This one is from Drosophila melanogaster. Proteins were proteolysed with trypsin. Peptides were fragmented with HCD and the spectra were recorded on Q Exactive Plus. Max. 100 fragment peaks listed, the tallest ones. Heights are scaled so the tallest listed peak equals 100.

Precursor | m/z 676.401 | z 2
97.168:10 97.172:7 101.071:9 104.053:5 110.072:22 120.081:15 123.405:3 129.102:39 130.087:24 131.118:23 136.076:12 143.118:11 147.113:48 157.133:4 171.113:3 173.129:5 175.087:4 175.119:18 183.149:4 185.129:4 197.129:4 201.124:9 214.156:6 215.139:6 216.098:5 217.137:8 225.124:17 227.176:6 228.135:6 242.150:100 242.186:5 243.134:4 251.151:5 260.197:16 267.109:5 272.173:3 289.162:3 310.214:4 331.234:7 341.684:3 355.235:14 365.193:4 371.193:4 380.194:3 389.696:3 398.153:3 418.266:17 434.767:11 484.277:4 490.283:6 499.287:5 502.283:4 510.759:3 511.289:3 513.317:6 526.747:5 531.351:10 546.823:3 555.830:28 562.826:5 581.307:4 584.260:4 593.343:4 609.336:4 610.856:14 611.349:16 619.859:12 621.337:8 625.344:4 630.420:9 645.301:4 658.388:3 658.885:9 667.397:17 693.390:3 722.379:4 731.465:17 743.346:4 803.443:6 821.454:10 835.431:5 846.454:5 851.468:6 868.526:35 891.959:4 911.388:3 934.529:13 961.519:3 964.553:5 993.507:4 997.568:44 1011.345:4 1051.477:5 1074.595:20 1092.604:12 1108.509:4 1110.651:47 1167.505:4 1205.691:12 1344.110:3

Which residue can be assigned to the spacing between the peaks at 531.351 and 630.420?
Taking the difference yields 99.069, in agreement with valine (V), residue mass 99.068.

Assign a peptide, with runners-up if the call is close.
#1 LQIEHTVISAIK (prob. 99%)

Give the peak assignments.
147.113 y1 +K, 260.197 y2 +I, 331.234 y3 +A, 418.266 y4 +S, 531.351 y5 +I, 630.420 y6 +V, 731.465 y7 +T, 868.526 y8 +H, 434.767 y8^2+, 997.568 y9 +E, 499.287 y9^2+, 1110.651 y10 +I, 555.830 y10^2+, 619.859 y11^2+ +Q, 242.150 b2 +LQ, 355.235 b3 +I, 484.277 b4 +E, 621.337 b5 +H, 722.379 b6 +T, 821.454 b7 +V, 934.529 b8 +I, 511.289 b9^2+ +S, 1092.604 b10 +A, 1205.691 b11 +I, 129.102 y1-18, 130.087 y1-17, 242.186 y2-18, 490.283 y9-18^2+, 546.823 y10-18^2+, 610.856 y11-18^2+, 611.349 y11-17^2+, 225.124 b2-17, 803.443 b7-18, 502.283 b9-18^2+, 1074.595 b10-18, 214.156 a2, 593.343 a5, 667.397 parent-18^2+, 157.133 int AI-28, 173.129 int TV-28, 185.129 int AI, 201.124 int TV, 215.139 int IE-28, 243.134 int IE, 267.109 int EH, 371.193 int QIE, 380.194 int IEH, 101.071 Q immonium, 110.072 H immonium

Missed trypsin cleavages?
Count: 0.